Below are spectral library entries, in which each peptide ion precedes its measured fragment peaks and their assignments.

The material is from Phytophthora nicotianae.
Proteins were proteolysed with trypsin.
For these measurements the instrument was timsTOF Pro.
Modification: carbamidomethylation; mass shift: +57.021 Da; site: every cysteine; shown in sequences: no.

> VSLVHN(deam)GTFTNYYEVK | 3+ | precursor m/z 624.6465
* 1772.861   999 <y15>
* 815.397   678 <y6>
* 1853.891   654
* 809.419   607 <b8>
* 701.356   541 <y5>
* 1873.934   415
* 887.436   402
* 956.483   360 <b9>
* 916.440   360 <y7>
* 1686.839   343
* 538.288   291 <y4>
* 1572.743   288 <y13>
* 1474.683   258
* 877.931   220 <y15-H2O^2>
* 1755.841   200 <y15-NH3>
* 1063.518   177 <y8>
* 1573.770   169
* 843.417   156 <y14^2>
* 464.751   140
* 939.456   132 <b9-NH3>
* 405.221   129
* 532.261   128 <y8^2>
* 2440.186   126
* 711.351   123
* 1583.823   121
* 619.987   114
* 1619.831   111
* 729.342   99
* 1737.829   99
* 796.435   95
* 558.266   93
* 1171.571   88 <b11>
* 737.342   88 <y12^2>
* 692.346   88
* 834.902   87 <y14-NH3^2>
* 391.197   83
* 604.320   82
* 523.751   82 <y8-NH3^2>
* 1438.660   77
* 586.302   74 <b11^2>
* 572.305   73
* 1247.415   72
* 486.236   71
* 857.422   70
* 938.477   67 <b9-H2O>
* 578.789   67
* 799.364   66
* 899.417   64 <y7-NH3>
* 652.312   63
* 731.966   61
* 855.415   61
* 1222.587   59 <y10 isotope>
* 414.216   58
* 542.251   57
* 562.963   53
* 357.211   53 <y3-H2O>
* 351.204   53
* 1221.584   52 <y10>
* 664.331   51
* 727.829   51
* 1057.517   50 <b10>
* 774.872   50
* 867.423   49
* 860.897   49
* 1482.767   49
* 1072.506   49
* 511.293   48
* 805.363   48 <b14-NH3^2>
* 615.327   47
* 974.485   46
* 773.389   46
* 609.545   45
* 1149.540   45
* 956.741   45
* 589.982   44
* 696.327   44
* 960.224   43
* 573.640   43
* 825.882   43
* 619.315   42
* 604.960   42
* 1039.521   42 <b10-H2O>
* 690.394   42
* 682.350   42
* 710.347   42
* 375.227   42 <y3>
* 570.941   41
* 527.216   41
* 466.217   41
* 344.120   40
* 792.486   40
* 639.310   40
* 791.405   40 <b8-H2O>
* 853.396   39
* 412.167   39
* 517.103   39
* 480.234   39
* 654.250   37
* 794.344   37
* 817.407   37
Estimated confidence: very likely

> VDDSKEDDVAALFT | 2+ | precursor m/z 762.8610
* 1145.501   999 <b11>
* 1258.586   788 <b12>
* 1506.700   619
* 1074.465   378 <b10>
* 1405.674   136 <b13>
* 962.489   127
* 1003.422   123 <b9>
* 1046.437   121
* 1524.714   108 <p>
* 1159.521   91
* 1230.588   75 <a12>
* 1117.507   72 <a11>
* 1210.602   71
* 267.135   71 <y2>
* 1306.636   68
* 1127.496   67 <b11-H2O>
* 1192.574   61
* 1109.543   47
* 1526.746   45
* 847.463   45
* 904.354   43 <b8>
* 756.720   37
* 545.257   35 <b5>
* 1187.555   34
* 1292.586   34 <y12-H2O>
* 674.305   31 <b6>
* 617.346   31
* 1278.676   29
* 816.378   29
* 957.401   27
* 976.409   26
* 985.415   25 <b9-H2O>
* 1240.574   24 <b12-H2O>
* 1056.458   24 <b10-H2O>
* 1076.477   23
* 757.385   21
* 842.402   21
* 995.492   21
* 451.253   20 <y4>
* 488.225   19
* 380.218   18 <y3>
* 1335.598   18
* 261.160   18 <int LF>
* 621.294   17
* 362.212   17 <y3-H2O>
* 757.054   17
* 1487.689   16
* 931.408   16
* 1213.600   14
* 860.364   14
* 823.423   14
* 555.271   13
* 522.296   13 <y5>
* 729.350   13
* 1028.430   13
* 868.353   13
* 1377.654   13 <a13>
* 2058.969   13
* 929.471   13
* 939.458   13
* 975.393   12
* 756.380   12
* 789.330   12 <b7>
* 694.322   11 <b13-H2O^2>
* 403.237   11 <int AALF>
* 731.800   11
* 830.374   11
* 580.768   11
* 616.300   11
* 1403.636   10
* 538.234   10
Estimated confidence: near certain

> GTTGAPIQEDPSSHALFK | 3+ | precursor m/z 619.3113
* 1468.746   999 <y13>
* 1819.897   679
* 1697.850   446 <y16>
* 1596.811   323 <y15>
* 1837.915   264
* 886.483   186 <y8>
* 1539.780   110 <y14>
* 1857.884   102
* 1802.910   99
* 566.624   59 <y16^3>
* 1001.531   56
* 1241.602   50 <y11-NH3>
* 1855.871   49
* 1130.556   49 <y10>
* 629.809   41 <y11^2>
* 561.285   40
* 1679.836   40 <y16-H2O>
* 726.369   37 <b8>
* 583.283   33
* 1258.595   28 <y11>
* 697.359   27
* 567.288   26
* 2395.202   24
* 562.339   23
* 799.904   23
* 764.369   22
* 741.340   21
* 771.899   21
* 615.371   21 <y5>
* 388.180   20 <b5>
* 1450.711   20 <y13-H2O>
* 588.625   19
* 779.369   16
* 342.181   15
* 1427.708   15
* 596.314   15
* 339.205   15 <int PIQ>
* 851.445   13
* 242.143   12
* 360.193   12
* 789.896   12 <y15-H2O^2>
* 344.160   12
* 740.361   12
* 640.340   11
* 370.173   11 <b5-H2O>
* 409.219   11 <int SHAL>
* 478.304   11 <y4>
* 686.848   10
Estimated confidence: near certain

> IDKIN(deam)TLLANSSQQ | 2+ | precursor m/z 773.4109
* 1545.814   999 <p>
* 912.551   142 <b8>
* 764.902   138 <p-NH3^2>
* 634.282   136 <y6>
* 799.462   125 <b7>
* 983.583   120 <b9>
* 747.375   113 <y7>
* 1399.750   109 <b13>
* 470.303   77 <b4>
* 686.374   74 <b6>
* 1417.766   61
* 563.253   61 <y5>
* 1271.699   54 <b12>
* 1097.638   53 <b10>
* 756.376   53
* 914.551   52
* 1415.695   47 <y13-NH3>
* 1530.779   40
* 1027.566   40
* 585.324   38 <b5>
* 961.497   36 <y9>
* 1076.517   34 <y10>
* 617.256   33 <y6-NH3>
* 1317.701   33 <y12>
* 728.395   29
* 755.884   26
* 856.454   24
* 1189.609   24 <y11>
* 886.452   24
* 357.217   23 <b3>
* 703.427   22
* 360.162   22
* 860.446   21 <y8>
* 258.109   21 <y2-NH3>
* 730.345   20 <y7-NH3>
* 945.467   20
* 1273.703   20
* 664.360   20
* 511.183   19
* 955.582   19 <a9>
* 591.282   18
* 715.369   18
* 539.271   18
* 634.834   18
* 1014.501   17
* 593.321   16
* 479.303   16
* 735.886   16
* 801.526   16
* 275.133   16 <y2>
* 1156.599   15
* 1292.627   15
* 388.179   15
* 1003.599   15
* 566.757   15
* 573.290   15
* 672.347   14
* 746.905   14
* 580.791   14
* 449.199   14 <y4>
* 628.326   14
* 1254.691   14
* 1182.621   14
* 828.453   13
* 902.426   13
* 1067.550   13
* 583.385   13
* 1285.646   13
* 486.300   13
* 558.676   13
* 922.467   12
* 781.445   12 <b7-H2O>
* 648.351   12
* 1269.693   12
* 621.814   12
* 1081.614   12
* 571.346   12
* 914.435   11
* 616.299   11
* 601.307   11
* 1029.584   11
* 815.409   10
* 860.545   10
* 465.246   10
* 905.552   10
* 894.537   10 <b8-H2O>
Estimated confidence: near certain